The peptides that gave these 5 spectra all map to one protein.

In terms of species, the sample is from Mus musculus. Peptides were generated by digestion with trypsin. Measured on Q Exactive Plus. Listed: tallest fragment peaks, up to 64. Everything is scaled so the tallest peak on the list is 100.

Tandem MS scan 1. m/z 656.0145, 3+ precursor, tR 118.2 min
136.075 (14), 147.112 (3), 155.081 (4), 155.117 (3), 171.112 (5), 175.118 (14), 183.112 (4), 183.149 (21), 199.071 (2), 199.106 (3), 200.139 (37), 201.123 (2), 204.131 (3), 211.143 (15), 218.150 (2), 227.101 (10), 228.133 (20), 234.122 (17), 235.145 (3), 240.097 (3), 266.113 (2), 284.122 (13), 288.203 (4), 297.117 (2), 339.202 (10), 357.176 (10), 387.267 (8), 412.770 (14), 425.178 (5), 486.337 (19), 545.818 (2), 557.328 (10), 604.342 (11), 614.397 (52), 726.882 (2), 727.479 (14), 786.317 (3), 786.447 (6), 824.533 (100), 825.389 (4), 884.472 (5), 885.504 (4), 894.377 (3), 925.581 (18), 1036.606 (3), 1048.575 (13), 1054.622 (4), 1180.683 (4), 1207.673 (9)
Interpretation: NLEQGPEGSETPIQVVLR
Probability: 0.99
Ions assigned: 824.53 y7 | 614.40 y5 | 200.14 a2 | 183.15 int. PI-CO | 228.13 b2 | 486.34 y4 | 925.58 y8 | 211.14 int. PI | 727.48 y6 | 175.12 y1 | 412.77 y7²⁺ | 284.12 int. GPE | 227.10 int. PE | 339.20 int. PIQ | 357.18 b3 | 387.27 y3 | 171.11 int. TP-CO | 155.08 int. GP | 1054.62 y9 | 288.20 y2 | 199.11 int. TP | 1036.61 y9-H2O | 266.11 int. GPE-H2O

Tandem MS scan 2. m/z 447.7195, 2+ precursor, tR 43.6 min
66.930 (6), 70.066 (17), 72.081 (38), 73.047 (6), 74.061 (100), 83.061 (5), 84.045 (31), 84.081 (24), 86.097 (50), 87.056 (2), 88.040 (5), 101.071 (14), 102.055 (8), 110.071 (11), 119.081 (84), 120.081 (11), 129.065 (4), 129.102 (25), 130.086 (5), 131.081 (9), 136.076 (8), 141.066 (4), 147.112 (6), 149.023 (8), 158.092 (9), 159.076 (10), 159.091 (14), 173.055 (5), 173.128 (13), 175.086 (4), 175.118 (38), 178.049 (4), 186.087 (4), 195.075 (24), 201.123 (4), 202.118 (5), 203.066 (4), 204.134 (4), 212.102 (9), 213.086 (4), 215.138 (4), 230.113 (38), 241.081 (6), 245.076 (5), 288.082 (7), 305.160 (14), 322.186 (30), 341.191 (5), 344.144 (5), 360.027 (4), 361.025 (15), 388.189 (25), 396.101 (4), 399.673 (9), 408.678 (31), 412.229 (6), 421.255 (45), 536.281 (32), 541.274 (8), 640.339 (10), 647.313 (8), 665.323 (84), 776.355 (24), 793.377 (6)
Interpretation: TQEDVFR
Probability: 0.99
Ions assigned: 74.06 a1 | 665.32 y5 | 421.26 y3 | 175.12 y1 | 230.11 b2 | 72.08 imm. V | 536.28 y4 | 84.05 imm. E-H2O | 322.19 y2 | 388.19 y6-H2O²⁺ | 776.36 y6-NH3 | 101.07 imm. Q | 305.16 y2-NH3 | 120.08 imm. F | 212.10 b2-H2O | 158.09 y1-NH3 | 647.31 y5-H2O | 102.06 imm. E | 793.38 y6 | 245.08 int. ED | 202.12 a2 | 344.14 int. EDV | 88.04 imm. D | 213.09 b2-NH3

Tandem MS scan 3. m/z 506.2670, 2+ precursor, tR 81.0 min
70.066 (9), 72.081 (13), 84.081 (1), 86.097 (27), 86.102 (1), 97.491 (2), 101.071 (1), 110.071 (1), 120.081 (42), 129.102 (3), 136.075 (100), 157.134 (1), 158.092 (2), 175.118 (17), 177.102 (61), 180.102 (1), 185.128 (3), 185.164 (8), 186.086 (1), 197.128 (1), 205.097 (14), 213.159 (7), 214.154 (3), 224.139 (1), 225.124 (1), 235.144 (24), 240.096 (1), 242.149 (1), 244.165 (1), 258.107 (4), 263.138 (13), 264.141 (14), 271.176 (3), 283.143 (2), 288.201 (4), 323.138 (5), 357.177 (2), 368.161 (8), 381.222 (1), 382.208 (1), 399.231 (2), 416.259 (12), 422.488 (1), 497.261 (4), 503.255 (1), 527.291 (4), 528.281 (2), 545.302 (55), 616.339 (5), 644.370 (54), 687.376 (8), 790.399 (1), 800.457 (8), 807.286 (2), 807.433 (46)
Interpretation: GFYVEQLR
Probability: 0.99
Ions assigned: 136.08 imm. Y | 177.10 a2 | 545.30 y4 | 644.37 y5 | 807.43 y6 | 120.08 imm. F | 86.10 imm. L/I | 235.14 int. YV-CO | 175.12 y1 | 205.10 b2 | 72.08 imm. V | 263.14 int. YV | 416.26 y3 | 368.16 b3 | 258.11 int. EQ | 288.20 y2 | 527.29 y4-H2O | 497.26 parent-H2O²⁺ | 214.15 int. QL-CO | 271.18 y2-NH3 | 357.18 int. VEQ | 399.23 y3-NH3 | 528.28 y4-NH3 | 158.09 y1-NH3 | 101.07 imm. Q | 790.40 y6-NH3 | 240.10 int. EQ-H2O | 242.15 int. QL

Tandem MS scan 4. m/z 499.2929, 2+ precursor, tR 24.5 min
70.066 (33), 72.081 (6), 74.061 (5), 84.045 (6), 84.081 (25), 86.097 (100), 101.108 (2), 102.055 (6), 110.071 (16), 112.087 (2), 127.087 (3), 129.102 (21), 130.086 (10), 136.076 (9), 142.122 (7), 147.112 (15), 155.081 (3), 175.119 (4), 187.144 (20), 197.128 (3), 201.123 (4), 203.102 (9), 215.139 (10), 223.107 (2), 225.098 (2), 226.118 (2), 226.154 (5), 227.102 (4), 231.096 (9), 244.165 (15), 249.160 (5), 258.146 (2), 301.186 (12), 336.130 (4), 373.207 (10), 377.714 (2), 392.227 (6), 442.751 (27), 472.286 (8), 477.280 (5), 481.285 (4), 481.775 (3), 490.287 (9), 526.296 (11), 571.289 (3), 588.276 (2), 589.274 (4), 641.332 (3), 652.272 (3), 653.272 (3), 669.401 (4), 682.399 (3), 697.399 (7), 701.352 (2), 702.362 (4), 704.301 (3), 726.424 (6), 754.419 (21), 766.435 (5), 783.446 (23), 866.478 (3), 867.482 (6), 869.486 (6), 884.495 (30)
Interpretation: ITTRPQGPK
Probability: 0.99
Ions assigned: 86.10 imm. L/I | 70.07 imm. P | 884.50 y8 | 442.75 y8²⁺ | 84.08 imm. K-NH3 | 783.45 y7 | 129.10 y1-H2O | 754.42 b7 | 187.14 a2 | 147.11 y1 | 244.17 y2 | 301.19 y3 | 526.30 y5 | 215.14 b2 | 130.09 y1-NH3 | 490.29 parent-H2O²⁺ | 203.10 int. TT | 472.29 b4 | 697.40 b6 | 726.42 a7 | 392.23 y7²⁺ | 84.05 imm. Q-NH3 | 74.06 imm. T | 226.15 y2-H2O | 669.40 a6 | 197.13 b2-H2O | 682.40 y6 | 866.48 y8-H2O | 155.08 int. GP | 127.09 int. GP-CO | 101.11 imm. K | 112.09 imm. R-NH3 | 377.71 b7²⁺ | 226.12 int. PQ

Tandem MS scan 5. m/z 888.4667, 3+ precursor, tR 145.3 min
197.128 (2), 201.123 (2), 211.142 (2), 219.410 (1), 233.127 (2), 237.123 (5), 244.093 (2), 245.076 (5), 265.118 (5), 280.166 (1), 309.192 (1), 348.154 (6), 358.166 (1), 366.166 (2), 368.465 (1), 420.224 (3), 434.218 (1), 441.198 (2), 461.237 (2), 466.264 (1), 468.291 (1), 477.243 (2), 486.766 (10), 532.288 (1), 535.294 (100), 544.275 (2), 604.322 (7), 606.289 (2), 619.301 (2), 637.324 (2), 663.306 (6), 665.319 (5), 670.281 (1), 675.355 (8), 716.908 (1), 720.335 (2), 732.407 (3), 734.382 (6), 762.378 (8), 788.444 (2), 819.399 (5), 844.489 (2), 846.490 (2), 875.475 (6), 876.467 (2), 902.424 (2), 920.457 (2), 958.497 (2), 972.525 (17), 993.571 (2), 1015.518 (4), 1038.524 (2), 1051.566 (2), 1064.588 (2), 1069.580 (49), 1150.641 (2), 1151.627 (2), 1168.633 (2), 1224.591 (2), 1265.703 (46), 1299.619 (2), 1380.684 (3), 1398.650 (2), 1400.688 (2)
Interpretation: TYTLTGPPPQGEGVPVPPSLAGIMQR
Probability: 0.99
Ions assigned: 535.29 y10²⁺ | 1069.58 y10 | 1265.70 y12 | 972.53 y9 | 486.77 y9²⁺ | 675.36 y6 | 604.32 y5 | 875.48 y8 | 348.15 b3-H2O | 265.12 b2 | 237.12 a2 | 1380.68 b14-H2O | 420.22 int. PPPQ | 1151.63 y11-NH3 | 1299.62 b13 | 197.13 int. VP | 244.09 int. GEG | 637.32 b6 | 606.29 int. PPPQGE | 1150.64 y11-H2O | 1038.52 b10-H2O | 1051.57 y10-H2O | 366.17 b3 | 477.24 int. PPPQG | 788.44 y7 | 201.12 int. SL | 1224.59 b12-H2O | 619.30 b6-H2O | 461.24 b4-H2O | 434.22 y3 | 466.26 int. PPSLA

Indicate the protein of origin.
Kinesin-like protein KIF12 (Kif12, Q9D2Z8).

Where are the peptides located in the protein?
NLEQGPEGSETPIQVVLR (14-31), TQEDVFR (75-81), TYTLTGPPPQGEGVPVPPSLAGIMQR (111-136), GFYVEQLR (187-194), ITTRPQGPK (360-368).

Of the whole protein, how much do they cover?
Covered residues: 68/642 (11%).